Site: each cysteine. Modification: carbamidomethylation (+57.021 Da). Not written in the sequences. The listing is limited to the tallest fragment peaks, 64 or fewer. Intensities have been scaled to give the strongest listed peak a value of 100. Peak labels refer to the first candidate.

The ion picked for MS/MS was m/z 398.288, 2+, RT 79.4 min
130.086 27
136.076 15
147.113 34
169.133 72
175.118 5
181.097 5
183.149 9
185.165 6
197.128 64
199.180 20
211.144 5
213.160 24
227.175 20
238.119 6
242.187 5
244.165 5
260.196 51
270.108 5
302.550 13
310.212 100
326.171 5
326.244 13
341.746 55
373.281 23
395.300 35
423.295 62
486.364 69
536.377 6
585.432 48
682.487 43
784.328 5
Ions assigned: 147.113 [y1 +K], 260.196 [y2 +L], 373.281 [y3 +I], 486.364 [y4 +L], 585.432 [y5 +V], 682.487 [y6 +P], 341.746 [y6++], 211.144 [b2 +LP], 310.212 [b3 +V], 423.295 [b4 +L], 536.377 [b5 +I], 130.086 [y1-NH3], 242.187 [y2-H2O], 183.149 [a2], 395.300 [a4], 169.133 [int PV-CO], 185.165 [int VL-CO], 197.128 [int PV], 199.180 [int LI-CO], 213.160 [int VL], 227.175 [int LI], 326.244 [int VLI]
Leading candidate: LPVLILK, 99%
PTMs: none; Formula: C40H74N8O8; Order not fixed by the main ion series: none

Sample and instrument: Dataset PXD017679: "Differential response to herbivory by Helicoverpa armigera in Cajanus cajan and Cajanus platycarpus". The origin of the sample is Cajanus cajan. Sample conditions: material: leaf. The proteins had been digested by trypsin. Data were collected on Q Exactive HF.